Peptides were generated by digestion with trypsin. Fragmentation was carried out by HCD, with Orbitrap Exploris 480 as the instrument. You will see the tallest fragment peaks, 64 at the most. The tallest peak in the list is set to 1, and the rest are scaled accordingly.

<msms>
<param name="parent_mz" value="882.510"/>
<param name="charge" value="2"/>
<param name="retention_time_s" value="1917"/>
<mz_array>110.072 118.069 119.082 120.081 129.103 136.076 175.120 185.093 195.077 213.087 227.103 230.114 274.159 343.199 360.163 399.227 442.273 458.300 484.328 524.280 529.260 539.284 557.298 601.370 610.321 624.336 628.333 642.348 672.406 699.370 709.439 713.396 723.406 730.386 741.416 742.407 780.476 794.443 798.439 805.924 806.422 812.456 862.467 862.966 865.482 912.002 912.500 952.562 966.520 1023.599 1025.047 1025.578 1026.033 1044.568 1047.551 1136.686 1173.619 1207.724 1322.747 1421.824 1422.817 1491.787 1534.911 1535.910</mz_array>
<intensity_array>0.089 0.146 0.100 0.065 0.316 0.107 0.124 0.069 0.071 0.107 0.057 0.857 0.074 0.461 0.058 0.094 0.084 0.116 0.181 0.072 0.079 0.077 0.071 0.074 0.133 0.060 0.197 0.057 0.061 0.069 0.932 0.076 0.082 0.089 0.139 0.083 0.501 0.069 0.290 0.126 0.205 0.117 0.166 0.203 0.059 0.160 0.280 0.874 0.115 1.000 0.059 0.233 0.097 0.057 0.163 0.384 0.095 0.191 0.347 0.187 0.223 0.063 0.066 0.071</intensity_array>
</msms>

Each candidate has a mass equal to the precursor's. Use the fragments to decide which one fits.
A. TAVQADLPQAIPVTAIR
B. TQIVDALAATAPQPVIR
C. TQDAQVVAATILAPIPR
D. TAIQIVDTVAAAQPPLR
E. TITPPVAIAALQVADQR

B.

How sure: high, 99%
Peak identities:
- 175.120: y1+
- 213.087: b2-NH3+
- 230.114: b2+
- 343.199: b3+
- 399.227: IVDA internal
- 442.273: b4+
- 484.328: y4+
- 539.284: b5-H2O+
- 557.298: b5+
- 610.321: b6-H2O+
- 628.333: b6+
- 709.439: y6+
- 723.406: b7-H2O+
- 741.416: b7+
- 780.476: y7+
- 794.443: b8-H2O+
- 812.456: b8+
- 865.482: b9-H2O+
- 952.562: y9+
- 1023.599: y10+
- 1136.686: y11+
- 1207.724: y12+
- 1322.747: y13+
- 1421.824: y14+
- 1422.817: y14+ 13C
- 1534.911: y15+
- 1535.910: y15+ 13C